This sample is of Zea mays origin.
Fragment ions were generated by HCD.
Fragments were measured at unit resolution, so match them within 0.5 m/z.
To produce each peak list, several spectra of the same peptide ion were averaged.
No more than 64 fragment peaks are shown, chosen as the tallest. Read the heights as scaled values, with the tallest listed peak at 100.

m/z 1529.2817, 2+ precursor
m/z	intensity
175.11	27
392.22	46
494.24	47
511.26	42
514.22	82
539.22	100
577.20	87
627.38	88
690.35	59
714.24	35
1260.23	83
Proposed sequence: TVPAAVPAVVFLSGGQSEEEATLNLNAMNK, probability 60%; or something else, probability 40%
Peak assignments:
539.22	b6+
577.20	y5+
1260.23	y24++
690.35	y6+
392.22	y3+
511.26	a6+